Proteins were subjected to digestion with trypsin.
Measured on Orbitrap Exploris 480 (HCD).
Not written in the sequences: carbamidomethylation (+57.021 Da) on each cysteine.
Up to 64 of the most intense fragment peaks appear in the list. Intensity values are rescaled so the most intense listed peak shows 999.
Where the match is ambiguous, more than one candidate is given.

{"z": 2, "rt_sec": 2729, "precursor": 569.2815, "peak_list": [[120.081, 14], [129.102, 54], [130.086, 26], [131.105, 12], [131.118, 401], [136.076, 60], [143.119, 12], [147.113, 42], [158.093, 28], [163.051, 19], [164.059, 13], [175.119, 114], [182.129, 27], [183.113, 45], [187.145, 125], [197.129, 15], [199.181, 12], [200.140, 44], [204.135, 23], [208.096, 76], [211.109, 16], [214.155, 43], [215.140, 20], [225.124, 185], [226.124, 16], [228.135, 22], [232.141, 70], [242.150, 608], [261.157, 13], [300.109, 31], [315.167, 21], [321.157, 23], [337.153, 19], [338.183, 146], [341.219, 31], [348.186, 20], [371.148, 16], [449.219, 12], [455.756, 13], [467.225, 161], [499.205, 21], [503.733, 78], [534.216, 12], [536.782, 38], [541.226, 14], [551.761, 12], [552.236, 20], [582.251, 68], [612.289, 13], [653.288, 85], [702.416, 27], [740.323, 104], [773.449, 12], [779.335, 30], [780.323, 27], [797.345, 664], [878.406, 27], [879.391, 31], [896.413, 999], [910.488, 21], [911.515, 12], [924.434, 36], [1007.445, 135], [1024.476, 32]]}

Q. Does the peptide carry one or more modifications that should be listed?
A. No, none to report.

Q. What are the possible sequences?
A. LQVGSADEYR
Confidence: 99%

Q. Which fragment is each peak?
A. 896.413 [y8], 797.345 [y7], 242.150 [b2], 225.124 [b2-NH3], 467.225 [y3], 338.183 [y2], 1007.445 [y9-NH3], 175.119 [y1], 740.323 [y6], 653.288 [y5], 503.733 [y9-H2O++], 582.251 [y4], 136.076 [imm. Y], 200.140 [int QV-CO], 214.155 [a2], 1024.476 [y9], 879.391 [y8-NH3], 341.219 [b3], 779.335 [y7-H2O], 158.093 [y1-NH3], 878.406 [y8-H2O], 780.323 [y7-NH3], 321.157 [y2-NH3], 228.135 [int QV], 315.167 [int VGSA], 449.219 [y3-H2O]

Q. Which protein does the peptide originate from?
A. T-complex protein 1 subunit epsilon (101743807, A0A8R1WPM8), residues 267 to 276.

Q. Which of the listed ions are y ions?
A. y1, y2, y3, y4, y5, y6, y7, y8 and y9.